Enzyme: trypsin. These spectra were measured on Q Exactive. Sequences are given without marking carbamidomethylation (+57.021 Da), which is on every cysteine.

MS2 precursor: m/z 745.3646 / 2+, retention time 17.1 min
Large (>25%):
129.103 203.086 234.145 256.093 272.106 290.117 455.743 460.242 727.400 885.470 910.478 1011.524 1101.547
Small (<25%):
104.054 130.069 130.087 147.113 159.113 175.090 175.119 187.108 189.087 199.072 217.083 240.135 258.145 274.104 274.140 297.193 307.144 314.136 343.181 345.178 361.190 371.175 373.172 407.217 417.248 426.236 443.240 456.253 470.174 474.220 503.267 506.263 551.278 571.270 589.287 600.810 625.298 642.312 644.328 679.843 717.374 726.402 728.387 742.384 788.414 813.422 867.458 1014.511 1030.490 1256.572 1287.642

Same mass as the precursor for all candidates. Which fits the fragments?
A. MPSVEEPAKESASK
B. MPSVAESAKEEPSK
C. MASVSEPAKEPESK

Answer: C, MASVSEPAKEPESK.

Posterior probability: 99%
Annotated peaks:
  885.470 y8
  460.242 y4
  1101.547 y10
  272.106 b3-H2O
  234.145 y2
  290.117 b3
  203.086 b2
  129.103 y1-H2O
  175.090 a2
  644.328 y12²⁺
  297.193 int PAK
  159.113 int SV-CO
  345.178 y3-H2O
  426.236 int EPAK
  104.054 immonium M
  258.145 int KE
  371.175 b4-H2O
  217.083 int SE
  443.240 y8²⁺
  589.287 y5
  147.113 y1
  199.072 int SE-H2O
  187.108 int SV
  571.270 y5-H2O
  1014.511 y9
  1030.490 b10
  1287.642 y12
  240.135 int KE-H2O
  717.374 y6
  679.843 y13²⁺
  189.087 int SE-CO
  551.278 y10²⁺
  1256.572 b12
  130.087 y1-NH3
  274.140 int SVS
  314.136 int SEP
  867.458 y8-H2O
  788.414 y7
  600.810 y11²⁺